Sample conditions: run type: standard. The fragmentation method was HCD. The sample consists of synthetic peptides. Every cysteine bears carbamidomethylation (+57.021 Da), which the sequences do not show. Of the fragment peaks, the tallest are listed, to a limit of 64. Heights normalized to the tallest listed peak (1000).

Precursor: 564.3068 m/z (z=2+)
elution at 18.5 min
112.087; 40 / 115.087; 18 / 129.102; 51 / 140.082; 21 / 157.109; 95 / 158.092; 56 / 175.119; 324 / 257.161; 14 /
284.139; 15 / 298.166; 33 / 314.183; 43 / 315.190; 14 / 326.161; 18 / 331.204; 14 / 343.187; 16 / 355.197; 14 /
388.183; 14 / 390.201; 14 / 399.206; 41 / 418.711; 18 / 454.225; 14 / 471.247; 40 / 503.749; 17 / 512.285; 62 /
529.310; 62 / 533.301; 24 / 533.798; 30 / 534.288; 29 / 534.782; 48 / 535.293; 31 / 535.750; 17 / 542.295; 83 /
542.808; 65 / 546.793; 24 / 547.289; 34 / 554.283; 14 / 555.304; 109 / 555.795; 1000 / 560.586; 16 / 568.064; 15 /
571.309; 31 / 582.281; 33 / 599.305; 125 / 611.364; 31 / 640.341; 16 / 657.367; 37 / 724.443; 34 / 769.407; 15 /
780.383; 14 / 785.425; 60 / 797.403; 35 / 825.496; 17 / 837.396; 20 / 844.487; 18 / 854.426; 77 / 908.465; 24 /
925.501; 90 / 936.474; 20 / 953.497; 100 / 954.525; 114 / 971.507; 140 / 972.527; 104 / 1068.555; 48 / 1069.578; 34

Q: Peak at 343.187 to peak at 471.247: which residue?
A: The match is glutamine (Q): gap 128.060, residue mass 128.059.

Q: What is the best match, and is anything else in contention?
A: {"RWQQPTGVR": "99%"}

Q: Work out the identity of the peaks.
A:
112.087  R-NH3 immonium
157.109  y1-H2O
158.092  y1-NH3
175.119  y1
257.161  y2-NH3
314.183  y3-NH3
315.190  a2
326.161  b2-NH3
343.187  b2
355.197  PTGV internal
390.201  b6-H2O 2+
399.206  b6 2+
418.711  b7-H2O 2+
454.225  b3-NH3
471.247  b3
512.285  y5-NH3
529.310  y5
555.304  prec-H2O 2+
555.795  prec-NH3 2+
571.309  a4
582.281  b4-NH3
599.305  b4
640.341  y6-NH3
657.367  y6
769.407  a6
780.383  b6-NH3
785.425  y7
797.403  b6
837.396  b7-NH3
854.426  b7
925.501  a8
936.474  b8-NH3
953.497  b8
971.507  y8
Likely also present: RQQVVLTER (2+, m/z 564.83): b5 611.364, b6 724.443, b7 825.496, y7 844.487